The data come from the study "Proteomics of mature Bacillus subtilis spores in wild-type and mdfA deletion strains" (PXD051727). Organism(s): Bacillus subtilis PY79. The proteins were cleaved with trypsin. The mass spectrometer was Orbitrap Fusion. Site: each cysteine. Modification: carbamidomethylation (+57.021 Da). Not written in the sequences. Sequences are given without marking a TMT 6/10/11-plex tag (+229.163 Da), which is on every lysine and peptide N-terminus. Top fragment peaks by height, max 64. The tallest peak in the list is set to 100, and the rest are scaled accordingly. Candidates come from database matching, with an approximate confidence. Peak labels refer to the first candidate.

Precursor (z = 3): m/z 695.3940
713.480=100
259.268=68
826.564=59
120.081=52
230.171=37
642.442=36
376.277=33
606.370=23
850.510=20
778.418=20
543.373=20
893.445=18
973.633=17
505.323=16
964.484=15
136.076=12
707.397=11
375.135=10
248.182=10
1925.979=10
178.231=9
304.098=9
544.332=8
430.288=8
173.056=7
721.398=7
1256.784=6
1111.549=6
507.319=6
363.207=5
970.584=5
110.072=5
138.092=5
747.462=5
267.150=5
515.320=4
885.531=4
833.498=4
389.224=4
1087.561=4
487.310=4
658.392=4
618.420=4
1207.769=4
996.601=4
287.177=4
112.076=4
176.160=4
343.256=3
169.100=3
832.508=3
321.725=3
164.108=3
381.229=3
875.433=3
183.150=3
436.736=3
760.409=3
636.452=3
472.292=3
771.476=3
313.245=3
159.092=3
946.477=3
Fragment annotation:
120.081	imm. F
173.056	internal-N(+0.98)G
230.171	whole tag
343.256	b1
376.277	y1
430.288	b2
487.310	y2-H2O
505.323	y2
543.373	b3
606.370	y3
642.442	b4
713.480	b5
721.398	y4
760.409	y5-H2O
778.418	y5
826.564	b6
875.433	y6-H2O
893.445	y6
946.477	y7-H2O
964.484	y7
973.633	b7
1111.549	y8
Potential peptides:
1) ISIVALFFAN(+0.98)GDTEK 99%
Calculated monoisotopic mass: 2083.1607 Da
Mass error: -0.3 ppm
Matched intensity: 62%
Cleavages seen: 14 of 14
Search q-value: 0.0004
Protein's organism: Bacillus subtilis
Observed mass: 2083.160 Da
Order not fixed by the main ion series: none